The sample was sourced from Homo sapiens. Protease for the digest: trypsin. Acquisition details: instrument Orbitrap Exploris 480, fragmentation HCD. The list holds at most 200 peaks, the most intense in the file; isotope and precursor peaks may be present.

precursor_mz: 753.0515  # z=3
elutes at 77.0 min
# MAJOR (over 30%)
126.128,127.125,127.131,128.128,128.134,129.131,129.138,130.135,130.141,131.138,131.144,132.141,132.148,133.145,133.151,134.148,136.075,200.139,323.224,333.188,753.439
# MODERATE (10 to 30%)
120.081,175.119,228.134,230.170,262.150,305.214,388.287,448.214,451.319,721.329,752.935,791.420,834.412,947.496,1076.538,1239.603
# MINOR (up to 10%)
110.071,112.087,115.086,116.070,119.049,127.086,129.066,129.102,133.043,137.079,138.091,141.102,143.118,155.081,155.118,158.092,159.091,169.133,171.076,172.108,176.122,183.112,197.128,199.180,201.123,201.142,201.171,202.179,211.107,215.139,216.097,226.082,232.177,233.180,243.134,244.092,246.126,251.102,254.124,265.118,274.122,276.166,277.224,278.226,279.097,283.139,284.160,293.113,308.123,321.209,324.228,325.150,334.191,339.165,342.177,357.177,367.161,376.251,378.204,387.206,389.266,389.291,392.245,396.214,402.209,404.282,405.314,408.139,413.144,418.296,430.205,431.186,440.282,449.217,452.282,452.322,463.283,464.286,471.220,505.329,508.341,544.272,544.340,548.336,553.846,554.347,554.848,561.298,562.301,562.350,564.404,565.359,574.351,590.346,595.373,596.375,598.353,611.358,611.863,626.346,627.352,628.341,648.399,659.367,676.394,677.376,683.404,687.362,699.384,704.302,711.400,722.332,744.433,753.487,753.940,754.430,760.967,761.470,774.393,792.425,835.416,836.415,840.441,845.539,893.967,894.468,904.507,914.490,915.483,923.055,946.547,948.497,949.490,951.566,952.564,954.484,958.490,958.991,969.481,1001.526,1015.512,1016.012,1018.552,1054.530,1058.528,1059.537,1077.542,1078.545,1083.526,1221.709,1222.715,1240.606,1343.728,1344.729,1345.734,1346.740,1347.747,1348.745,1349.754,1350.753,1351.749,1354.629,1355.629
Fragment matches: 175.119: y1 +R; 276.166: y2 +T; 333.188: y3 +G; 448.214: y4 +D; 561.298: y5 +L; 721.329: y6 +C(+57.02); 834.412: y7 +L; 947.496: y8 +L; 1076.538: y9 +E; 1239.603: y10 +Y; 1354.629: y11 +D; 893.967: y12++ +K(+304.21); 958.490: y13++ +E; 1015.512: y14++ +N; 228.134: b2 +NL; 342.177: b3 +N; 471.220: b4 +E; 1018.552: b6 +K(+304.21)D; 158.092: y1-NH3; 430.205: y4-H2O; 431.186: y4-NH3; 216.097: y4-NH3++; 544.272: y5-NH3; 704.302: y6-NH3; 1058.528: y9-H2O; 211.107: b2-NH3; 325.150: b3-NH3; 1001.526: b6-NH3; 200.139: a2; 215.139: internal EL-CO; 226.082: internal NE-H2O; 243.134: internal EL; 244.092: internal NE; 246.126: internal LC(+57.02)-CO; 251.102: internal DY-CO; 265.118: internal YE-CO; 274.122: internal LC(+57.02); 279.097: internal DY; 293.113: internal YE; 339.165: internal LNE-H2O; 357.177: internal LNE; 387.206: internal LLC(+57.02); 408.139: internal DYE; 544.340: internal EK(+304.21)-H2O; 548.336: internal K(+304.21)D; 562.350: internal EK(+304.21); 659.367: internal EK(+304.21)D-H2O; 676.394: internal NEK(+304.21); 677.376: internal EK(+304.21)D; 711.400: internal K(+304.21)DY; 791.420: internal NEK(+304.21)D; 840.441: internal EK(+304.21)DY; 112.087: immonium R-NH3; 133.043: immonium C(cam); 136.075: immonium Y; 305.214: whole tag; 126.128: reporter; 127.125: reporter; 127.131: reporter; 128.128: reporter; 128.134: reporter; 129.131: reporter; 129.138: reporter; 130.135: reporter; 130.141: reporter; 131.138: reporter; 131.144: reporter; 132.141: reporter; 132.148: reporter; 133.145: reporter; 133.151: reporter; 134.148: reporter; 137.079: immonium Y isotope; 176.122: y1 isotope; 201.142: a2 isotope; 334.191: y3 isotope; 449.217: y4 isotope; 562.301: y5 isotope; 722.332: y6 isotope; 792.425: internal NEK(+304.21)D isotope; 835.416: y7 isotope; 836.415: y7 2nd isotope; 894.468: y12++ isotope; 948.497: y8 isotope; 958.991: y13++ isotope; 1016.012: y14++ isotope; 1059.537: y9-H2O isotope; 1077.542: y9 isotope; 1078.545: y9 2nd isotope; 1240.606: y10 isotope; 1355.629: y11 isotope
First choice: NLNEK(+304.21)DYELLC(+57.02)LDGTR (confident, 99%)
Modified residues: a TMTpro tag on K5 and carbamidomethylation on C11
Molecular formula: C90[13C]7H158N24[15N]2O33S
Error: -2.4 ppm
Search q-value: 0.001
Protein match: Serotransferrin (TF, P02787)
Location: 572-587
Taxon: Homo sapiens
Neutral mass: 2256.133 Da
Order taken from the database: N1-L2